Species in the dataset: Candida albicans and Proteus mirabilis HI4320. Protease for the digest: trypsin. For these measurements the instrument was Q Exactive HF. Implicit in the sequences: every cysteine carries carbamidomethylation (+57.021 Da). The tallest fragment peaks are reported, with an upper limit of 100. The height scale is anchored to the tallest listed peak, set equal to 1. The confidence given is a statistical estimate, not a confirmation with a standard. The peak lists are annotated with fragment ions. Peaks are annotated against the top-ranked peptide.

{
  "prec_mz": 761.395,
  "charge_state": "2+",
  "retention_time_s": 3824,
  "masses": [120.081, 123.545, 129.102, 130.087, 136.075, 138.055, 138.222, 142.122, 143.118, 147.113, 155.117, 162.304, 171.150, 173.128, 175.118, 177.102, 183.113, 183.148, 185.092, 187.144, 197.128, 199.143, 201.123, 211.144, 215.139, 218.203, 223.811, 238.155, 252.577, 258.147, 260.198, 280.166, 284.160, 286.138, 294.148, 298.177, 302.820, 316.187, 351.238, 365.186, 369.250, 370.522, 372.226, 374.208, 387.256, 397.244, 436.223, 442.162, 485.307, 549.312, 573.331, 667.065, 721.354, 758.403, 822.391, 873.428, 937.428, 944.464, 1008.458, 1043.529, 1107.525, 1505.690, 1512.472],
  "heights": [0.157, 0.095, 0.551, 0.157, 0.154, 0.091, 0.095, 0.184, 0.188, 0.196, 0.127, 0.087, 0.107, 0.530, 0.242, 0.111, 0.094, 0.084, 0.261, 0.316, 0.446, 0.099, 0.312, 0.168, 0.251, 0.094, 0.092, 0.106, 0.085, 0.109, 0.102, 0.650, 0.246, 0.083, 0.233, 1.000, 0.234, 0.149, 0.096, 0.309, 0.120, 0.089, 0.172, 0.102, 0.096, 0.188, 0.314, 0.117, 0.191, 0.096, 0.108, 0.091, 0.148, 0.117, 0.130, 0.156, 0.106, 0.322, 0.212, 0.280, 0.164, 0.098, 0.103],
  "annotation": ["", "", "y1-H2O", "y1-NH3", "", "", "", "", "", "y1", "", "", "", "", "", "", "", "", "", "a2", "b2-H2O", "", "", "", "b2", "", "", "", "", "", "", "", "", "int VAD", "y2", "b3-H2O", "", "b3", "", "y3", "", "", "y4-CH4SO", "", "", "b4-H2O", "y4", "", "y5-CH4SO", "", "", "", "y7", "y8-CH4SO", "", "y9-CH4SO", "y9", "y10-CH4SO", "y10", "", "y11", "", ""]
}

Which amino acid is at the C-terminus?
It is lysine (K).

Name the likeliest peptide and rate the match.
LTTVVADTGDIAAM(ox)K (0.99)